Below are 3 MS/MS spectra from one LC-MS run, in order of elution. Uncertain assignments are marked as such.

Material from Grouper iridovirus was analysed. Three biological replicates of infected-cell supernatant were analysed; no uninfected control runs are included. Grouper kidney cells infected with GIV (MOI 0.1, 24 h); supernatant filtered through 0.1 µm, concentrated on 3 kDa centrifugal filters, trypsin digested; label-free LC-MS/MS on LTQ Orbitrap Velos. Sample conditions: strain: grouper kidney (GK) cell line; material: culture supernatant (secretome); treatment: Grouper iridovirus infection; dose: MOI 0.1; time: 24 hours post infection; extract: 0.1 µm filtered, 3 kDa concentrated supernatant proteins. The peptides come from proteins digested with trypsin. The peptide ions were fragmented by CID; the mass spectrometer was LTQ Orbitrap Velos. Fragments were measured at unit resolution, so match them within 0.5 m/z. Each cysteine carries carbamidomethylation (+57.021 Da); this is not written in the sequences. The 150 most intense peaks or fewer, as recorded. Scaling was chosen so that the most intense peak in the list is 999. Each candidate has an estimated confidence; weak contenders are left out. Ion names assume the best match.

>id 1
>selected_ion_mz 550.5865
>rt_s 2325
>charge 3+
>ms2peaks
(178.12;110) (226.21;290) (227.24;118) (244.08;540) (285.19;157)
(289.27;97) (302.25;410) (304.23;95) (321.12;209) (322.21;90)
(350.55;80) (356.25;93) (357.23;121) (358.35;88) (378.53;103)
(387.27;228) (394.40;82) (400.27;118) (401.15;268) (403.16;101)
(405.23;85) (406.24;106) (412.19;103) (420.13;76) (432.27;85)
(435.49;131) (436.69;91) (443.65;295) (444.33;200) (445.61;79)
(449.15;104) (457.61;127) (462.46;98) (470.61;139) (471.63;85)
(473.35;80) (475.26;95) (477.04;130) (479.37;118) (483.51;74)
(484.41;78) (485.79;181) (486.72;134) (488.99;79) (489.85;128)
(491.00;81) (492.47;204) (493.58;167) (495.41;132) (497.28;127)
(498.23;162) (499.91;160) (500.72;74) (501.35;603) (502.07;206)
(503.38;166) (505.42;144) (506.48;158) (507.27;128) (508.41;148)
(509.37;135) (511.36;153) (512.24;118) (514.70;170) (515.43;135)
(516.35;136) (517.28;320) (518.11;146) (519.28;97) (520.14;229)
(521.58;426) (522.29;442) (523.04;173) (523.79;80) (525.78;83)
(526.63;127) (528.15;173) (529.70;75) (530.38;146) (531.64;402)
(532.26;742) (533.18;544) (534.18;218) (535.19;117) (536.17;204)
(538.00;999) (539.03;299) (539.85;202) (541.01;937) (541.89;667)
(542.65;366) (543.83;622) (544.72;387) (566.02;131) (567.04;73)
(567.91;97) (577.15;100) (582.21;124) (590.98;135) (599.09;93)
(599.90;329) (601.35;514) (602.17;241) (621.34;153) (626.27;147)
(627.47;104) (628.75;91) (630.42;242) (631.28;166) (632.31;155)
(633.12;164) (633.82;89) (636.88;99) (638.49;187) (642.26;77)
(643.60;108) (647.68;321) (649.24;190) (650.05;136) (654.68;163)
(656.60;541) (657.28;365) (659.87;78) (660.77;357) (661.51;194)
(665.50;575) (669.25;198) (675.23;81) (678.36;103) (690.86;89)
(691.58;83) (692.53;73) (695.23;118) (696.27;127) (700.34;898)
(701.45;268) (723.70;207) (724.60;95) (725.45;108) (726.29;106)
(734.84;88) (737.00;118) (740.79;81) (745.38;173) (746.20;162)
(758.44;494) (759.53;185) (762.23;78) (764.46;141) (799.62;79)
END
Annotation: 501.35 [y9(2+)]; 665.50 [y12(2+)]; 244.08 [y2]; 601.35 [y11(2+)]; 758.44 [y7]; 647.68 [b11(2+)]; 630.42 [y5]; 520.14 [b4]; 321.12 [b2]; 649.24 [b5]; 759.53 [y7 isotope]; 566.02 [y10(2+)]; 357.23 [y3]; 449.15 [b3]
First choice: CCQAEDKGACLLPK (confidence 99%)

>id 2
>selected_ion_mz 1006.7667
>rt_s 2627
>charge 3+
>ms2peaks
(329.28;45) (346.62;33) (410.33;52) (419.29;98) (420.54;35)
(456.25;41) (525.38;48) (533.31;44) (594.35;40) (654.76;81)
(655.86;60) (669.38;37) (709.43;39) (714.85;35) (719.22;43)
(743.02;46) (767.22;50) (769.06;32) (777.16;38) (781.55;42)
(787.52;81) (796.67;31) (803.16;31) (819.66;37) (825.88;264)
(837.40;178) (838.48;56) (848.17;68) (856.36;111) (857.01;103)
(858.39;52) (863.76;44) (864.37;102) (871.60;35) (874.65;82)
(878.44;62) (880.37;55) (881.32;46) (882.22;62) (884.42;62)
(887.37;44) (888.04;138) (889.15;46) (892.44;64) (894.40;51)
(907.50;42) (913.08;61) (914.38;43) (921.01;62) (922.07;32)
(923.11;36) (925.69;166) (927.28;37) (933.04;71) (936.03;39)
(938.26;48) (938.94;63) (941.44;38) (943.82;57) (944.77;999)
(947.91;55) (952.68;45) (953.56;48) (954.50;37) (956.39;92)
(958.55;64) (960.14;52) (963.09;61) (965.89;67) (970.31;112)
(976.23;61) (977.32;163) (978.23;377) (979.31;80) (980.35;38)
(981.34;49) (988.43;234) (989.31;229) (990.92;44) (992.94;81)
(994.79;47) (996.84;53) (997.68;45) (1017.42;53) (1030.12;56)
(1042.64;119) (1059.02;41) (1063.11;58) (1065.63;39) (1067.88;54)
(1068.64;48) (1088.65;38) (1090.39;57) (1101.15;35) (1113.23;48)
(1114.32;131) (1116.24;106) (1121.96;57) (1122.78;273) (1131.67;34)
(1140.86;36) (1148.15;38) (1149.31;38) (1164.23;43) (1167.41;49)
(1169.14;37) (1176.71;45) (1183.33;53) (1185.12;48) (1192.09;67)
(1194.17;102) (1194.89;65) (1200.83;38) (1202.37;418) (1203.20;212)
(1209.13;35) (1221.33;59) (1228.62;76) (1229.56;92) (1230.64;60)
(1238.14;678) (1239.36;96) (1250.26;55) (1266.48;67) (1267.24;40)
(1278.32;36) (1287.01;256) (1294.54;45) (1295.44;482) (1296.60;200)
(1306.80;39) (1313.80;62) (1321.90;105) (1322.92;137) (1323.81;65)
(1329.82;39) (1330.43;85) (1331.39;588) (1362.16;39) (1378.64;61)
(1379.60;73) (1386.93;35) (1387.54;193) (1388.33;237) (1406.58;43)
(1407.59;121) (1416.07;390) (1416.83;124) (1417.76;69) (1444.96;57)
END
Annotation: 944.77 [y23(3+)]; 1238.14 [y19(2+)]; 1331.39 [y21(2+)]; 1295.44 [y20(2+)]; 1202.37 [y18(2+)]; 1416.07 [y23(2+)]; 978.23 [y15(2+)]; 1122.78 [y17(2+)]; 825.88 [y19(3+)]; 1387.54 [y22(2+) or b23(2+)]; 837.40 [y6]; 925.69 [y22(3+) or b23(3+)]; 1042.64 [y16(2+)]; 856.36 [y13(2+)]; 864.37 [y20(3+)]; 419.29 [y6(2+)]; 1330.43 [b22(2+)]; 654.76 [y10(2+)]; 838.48 [y6 isotope]; 1065.63 [y8]
First choice: SVGLADACCKN[+0.9840]ECNENELDRYCNPK selected as M+1 (confidence 70%) / SVGLADACCKNECN[+0.9840]ENELDRYCNPK selected as M+1 (confidence 15%)

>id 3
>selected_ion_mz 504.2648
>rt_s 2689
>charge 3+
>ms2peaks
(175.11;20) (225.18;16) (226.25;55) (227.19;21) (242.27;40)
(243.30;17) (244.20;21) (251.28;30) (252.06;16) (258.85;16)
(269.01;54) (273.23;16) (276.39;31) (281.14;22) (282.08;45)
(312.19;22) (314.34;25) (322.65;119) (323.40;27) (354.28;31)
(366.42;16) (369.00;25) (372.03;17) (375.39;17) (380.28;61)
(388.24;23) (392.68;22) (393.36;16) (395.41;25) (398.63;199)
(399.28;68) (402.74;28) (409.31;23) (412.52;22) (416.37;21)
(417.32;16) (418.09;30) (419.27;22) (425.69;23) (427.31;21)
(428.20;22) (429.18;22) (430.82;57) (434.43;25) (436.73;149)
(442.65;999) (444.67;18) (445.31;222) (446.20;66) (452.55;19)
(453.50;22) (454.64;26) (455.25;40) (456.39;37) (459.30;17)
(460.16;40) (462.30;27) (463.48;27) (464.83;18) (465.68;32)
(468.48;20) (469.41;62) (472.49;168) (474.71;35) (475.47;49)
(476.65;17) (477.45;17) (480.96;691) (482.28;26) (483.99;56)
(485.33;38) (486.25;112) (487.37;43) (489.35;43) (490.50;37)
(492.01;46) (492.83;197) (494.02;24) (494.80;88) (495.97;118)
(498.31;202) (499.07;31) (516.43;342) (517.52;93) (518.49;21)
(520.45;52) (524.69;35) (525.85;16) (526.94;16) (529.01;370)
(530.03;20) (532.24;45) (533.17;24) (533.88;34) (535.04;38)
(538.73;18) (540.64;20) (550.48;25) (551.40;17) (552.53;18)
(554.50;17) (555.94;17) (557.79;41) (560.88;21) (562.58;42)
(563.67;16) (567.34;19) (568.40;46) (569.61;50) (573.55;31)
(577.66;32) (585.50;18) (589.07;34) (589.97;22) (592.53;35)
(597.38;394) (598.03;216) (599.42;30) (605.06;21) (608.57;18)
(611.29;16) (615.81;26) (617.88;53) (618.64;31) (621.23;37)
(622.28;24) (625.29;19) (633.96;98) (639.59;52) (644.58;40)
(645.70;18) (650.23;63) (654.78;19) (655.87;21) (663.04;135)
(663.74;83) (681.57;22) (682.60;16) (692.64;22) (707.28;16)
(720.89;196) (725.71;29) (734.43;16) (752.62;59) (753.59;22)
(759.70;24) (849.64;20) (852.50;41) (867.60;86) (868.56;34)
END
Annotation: 442.65 [y12(3+)]; 480.96 [y13(3+)]; 597.38 [y11(2+)]; 529.01 [y10(2+)]; 516.43 [y5]; 445.31 [y4]; 498.31 [b9(2+) or y5-H2O]; 472.49 [y9(2+)]; 436.73 [y8(2+) or y12-H2O(3+)]; 663.04 [y12(2+)]; 517.52 [y5 isotope]; 867.60 [b8]; 446.20 [y4 isotope]; 568.40 [b5]; 455.25 [b4]; 644.58 [y6]; 868.56 [b8 isotope]; 388.24 [y3]; 645.70 [y6 isotope]
First choice: AN[+0.9840]MHLAIDKAGNVR (confidence 95%)